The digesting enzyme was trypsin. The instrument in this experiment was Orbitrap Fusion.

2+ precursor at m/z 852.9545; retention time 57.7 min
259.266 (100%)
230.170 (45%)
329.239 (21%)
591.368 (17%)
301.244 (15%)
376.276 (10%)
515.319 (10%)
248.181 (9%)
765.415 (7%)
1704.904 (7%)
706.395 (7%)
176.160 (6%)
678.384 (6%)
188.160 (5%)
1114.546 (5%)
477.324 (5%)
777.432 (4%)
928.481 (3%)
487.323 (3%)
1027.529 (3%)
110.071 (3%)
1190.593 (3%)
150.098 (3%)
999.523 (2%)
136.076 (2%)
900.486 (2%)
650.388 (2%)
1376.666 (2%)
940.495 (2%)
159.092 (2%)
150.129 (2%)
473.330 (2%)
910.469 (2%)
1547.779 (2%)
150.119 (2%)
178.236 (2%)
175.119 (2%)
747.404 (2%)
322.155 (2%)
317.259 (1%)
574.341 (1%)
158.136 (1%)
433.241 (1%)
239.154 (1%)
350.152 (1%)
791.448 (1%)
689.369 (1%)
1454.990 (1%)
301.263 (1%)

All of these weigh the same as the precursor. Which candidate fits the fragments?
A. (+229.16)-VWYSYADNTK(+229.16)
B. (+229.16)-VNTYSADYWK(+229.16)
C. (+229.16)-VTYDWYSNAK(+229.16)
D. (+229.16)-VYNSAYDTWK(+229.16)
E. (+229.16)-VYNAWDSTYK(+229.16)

Answer: A
Matches (b and y ions) = 16 for A, 3 for B, 3 for C, 3 for D and 3 for E.

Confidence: almost certain
Peak identities:
- Imm-Y, 136.08
- Imm-W, 159.09
- whole tag, 230.17
- a1, 301.24
- internal-WY-CO, 322.16
- b1, 329.24
- internal-WY, 350.15
- y1, 376.28
- y2, 477.32
- a2, 487.32
- b2, 515.32
- y3-NH3, 574.34
- y3, 591.37
- a3, 650.39
- b3, 678.38
- y4-NH3, 689.37
- y4, 706.40
- b4-H2O, 747.40
- b4, 765.42
- y5, 777.43
- a5, 900.49
- b5-H2O, 910.47
- b5, 928.48
- y6, 940.50
- b6, 999.52
- y7, 1027.53
- b7, 1114.55
- y8, 1190.59
- y9, 1376.67
- precursor, 1704.90